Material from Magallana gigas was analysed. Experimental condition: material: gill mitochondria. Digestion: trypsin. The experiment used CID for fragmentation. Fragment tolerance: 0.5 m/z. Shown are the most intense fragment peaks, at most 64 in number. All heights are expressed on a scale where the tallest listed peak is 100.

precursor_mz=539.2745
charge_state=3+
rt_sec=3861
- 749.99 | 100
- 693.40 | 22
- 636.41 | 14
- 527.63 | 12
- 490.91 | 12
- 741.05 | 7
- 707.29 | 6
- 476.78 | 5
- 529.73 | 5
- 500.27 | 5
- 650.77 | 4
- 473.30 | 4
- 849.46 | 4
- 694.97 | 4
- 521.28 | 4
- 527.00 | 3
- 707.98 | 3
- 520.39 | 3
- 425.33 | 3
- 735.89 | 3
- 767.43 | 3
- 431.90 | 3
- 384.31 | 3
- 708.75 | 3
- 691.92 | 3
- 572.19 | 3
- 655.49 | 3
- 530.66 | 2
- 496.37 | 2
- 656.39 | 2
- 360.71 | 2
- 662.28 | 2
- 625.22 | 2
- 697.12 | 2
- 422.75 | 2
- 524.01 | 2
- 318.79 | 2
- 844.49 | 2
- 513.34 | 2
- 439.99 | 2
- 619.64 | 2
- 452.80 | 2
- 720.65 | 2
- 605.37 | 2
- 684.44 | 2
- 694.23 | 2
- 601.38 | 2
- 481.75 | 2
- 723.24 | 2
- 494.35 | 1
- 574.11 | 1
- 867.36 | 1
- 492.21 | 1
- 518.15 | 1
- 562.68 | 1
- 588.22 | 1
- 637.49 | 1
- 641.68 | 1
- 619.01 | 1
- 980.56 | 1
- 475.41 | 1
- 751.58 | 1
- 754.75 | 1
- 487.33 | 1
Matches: {"FKSEIDEMYKNLV": "near certain, 99%"}
Chemical formula: C73H114N16O23S
Mass error: +3.3 ppm
Cleavages seen: 6 of 12
Observed mass: 1614.802 Da
Order not fixed by the main ion series: F1-D6, K10-N11
Identified fragments: [(473.30, "y4"), (636.41, "y5"), (767.43, "y6"), (384.31, "y6(2+)"), (360.71, "b6(2+)"), (849.46, "b7"), (425.33, "b7(2+)"), (490.91, "b8(2+)"), (693.40, "b11(2+)"), (749.99, "b12(2+)"), (637.49, "y5 13C")]